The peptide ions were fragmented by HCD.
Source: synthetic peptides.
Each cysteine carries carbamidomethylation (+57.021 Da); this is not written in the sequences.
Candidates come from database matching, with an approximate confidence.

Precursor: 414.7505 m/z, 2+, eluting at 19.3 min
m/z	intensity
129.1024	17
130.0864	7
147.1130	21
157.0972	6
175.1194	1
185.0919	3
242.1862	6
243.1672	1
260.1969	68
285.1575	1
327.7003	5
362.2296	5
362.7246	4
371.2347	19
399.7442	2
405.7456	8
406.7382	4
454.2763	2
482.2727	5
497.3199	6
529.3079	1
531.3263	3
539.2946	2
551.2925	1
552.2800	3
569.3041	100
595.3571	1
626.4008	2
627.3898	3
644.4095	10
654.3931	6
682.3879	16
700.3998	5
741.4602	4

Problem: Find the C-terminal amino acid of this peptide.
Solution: It is lysine (K).

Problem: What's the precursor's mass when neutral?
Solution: 827.486 Da = 2 × (m/z − 1.00728).

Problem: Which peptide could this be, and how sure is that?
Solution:
#1 SPLRDLK | 99%

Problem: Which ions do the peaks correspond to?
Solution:
569.30	b(5)
260.20	y(2)
147.11	y(1)
371.23	y(6)++
129.10	y(1)-H2O
682.39	b(6)
644.41	y(5)
405.75	prec-H2O++
130.09	y(1)-NH3
242.19	y(2)-H2O
157.10	a(2)
654.39	a(6)
362.23	y(6)-H2O++
482.27	int(PLRD)
741.46	y(6)
362.72	y(6)-NH3++
185.09	b(2)
531.33	y(4)
552.28	b(5)-NH3
626.40	y(5)-H2O
454.28	b(4)
551.29	b(5)-H2O
595.36	int(PLRDL)
285.16	b(5)++
243.17	y(2)-NH3

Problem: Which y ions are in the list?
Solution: y1, y2, y4, y5 and y6.

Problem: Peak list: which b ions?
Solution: b2, b4, b5 and b6.

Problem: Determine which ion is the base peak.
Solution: The ion b(5) accounts for m/z 569.3041: the first 5 residues (SPLRD), charge 1+.